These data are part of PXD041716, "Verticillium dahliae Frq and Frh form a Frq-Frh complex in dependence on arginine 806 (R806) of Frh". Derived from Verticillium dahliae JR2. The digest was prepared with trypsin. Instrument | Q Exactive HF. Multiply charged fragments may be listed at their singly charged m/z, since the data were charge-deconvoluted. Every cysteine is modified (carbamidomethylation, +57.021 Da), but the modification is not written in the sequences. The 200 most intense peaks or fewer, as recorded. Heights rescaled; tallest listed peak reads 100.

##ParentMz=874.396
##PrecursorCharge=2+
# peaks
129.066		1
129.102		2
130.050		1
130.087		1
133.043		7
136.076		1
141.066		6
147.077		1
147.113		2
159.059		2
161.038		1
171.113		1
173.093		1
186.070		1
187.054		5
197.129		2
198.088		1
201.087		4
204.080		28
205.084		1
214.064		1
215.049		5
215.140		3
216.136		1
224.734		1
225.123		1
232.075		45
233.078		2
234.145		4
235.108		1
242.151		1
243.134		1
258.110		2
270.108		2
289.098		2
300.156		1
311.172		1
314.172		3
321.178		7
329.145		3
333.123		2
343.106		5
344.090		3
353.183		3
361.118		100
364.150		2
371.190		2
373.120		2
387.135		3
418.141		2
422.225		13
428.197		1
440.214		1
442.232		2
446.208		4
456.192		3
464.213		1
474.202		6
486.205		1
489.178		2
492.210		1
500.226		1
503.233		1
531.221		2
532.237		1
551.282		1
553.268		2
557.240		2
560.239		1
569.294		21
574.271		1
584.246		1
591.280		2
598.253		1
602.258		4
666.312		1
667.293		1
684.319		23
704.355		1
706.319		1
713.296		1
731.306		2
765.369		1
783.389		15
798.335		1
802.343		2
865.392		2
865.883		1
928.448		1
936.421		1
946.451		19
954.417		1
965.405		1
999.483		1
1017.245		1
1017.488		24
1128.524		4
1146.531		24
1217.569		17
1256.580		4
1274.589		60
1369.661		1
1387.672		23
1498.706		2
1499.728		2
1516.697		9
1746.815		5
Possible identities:
#1 CAELGAEAYVDFTSSK 99%
Mods: only the fixed ones
Chemical formula: C75H114N18O28S
Monoisotopic mass: 1746.7771 Da
Intensity explained: 86%
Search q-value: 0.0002
From protein: alcohol dehydrogenase (BJF96_g4110, A0A2J8CIU0)
Protein positions: 213-228
Organism: Verticillium dahliae
Measured neutral mass: 1746.777 Da
Residues the ladder does not order: C1-A2
Peaks accounted for:
129.066: int(GA)
129.102: y1-H2O
130.087: y1-NH3
133.043: a1
136.076: imm(Y)
147.113: y1
171.113: int(LG)
173.093: int(AE-CO)
201.087: int(AE)
204.080: a2
205.084: a2 isotope
214.064: b2-H2O
215.140: int(EL-CO)
216.136: y2-H2O
225.123: int(EL-H2O)
232.075: b2
233.078: b2 isotope
234.145: y2
235.108: int(AY)
242.151: int(LGA)
243.134: int(EL)
258.110: int(GAE)
300.156: int(ELG)
314.172: int(AEL)
321.178: y3
329.145: int(GAEA)
333.123: a3
343.106: b3-H2O
361.118: b3
364.150: int(EAY)
371.190: int(AELG)
422.225: y4
446.208: a4
456.192: b4-H2O
474.202: b4
531.221: b5
551.282: y5-H2O
569.294: y5
584.246: b6-H2O
602.258: b6
666.312: y6-H2O
667.293: y6-NH3
684.319: y6
713.296: b7-H2O
731.306: b7
783.389: y7
802.343: b8
865.392: prec-H2O^2
865.883: prec-NH3^2
928.448: y8-H2O
946.451: y8
965.405: b9
999.483: y9-H2O
1017.488: y9
1128.524: y10-H2O
1146.531: y10
1217.569: y11
1256.580: y12-H2O
1274.589: y12
1369.661: y13-H2O
1387.672: y13
1498.706: y14-H2O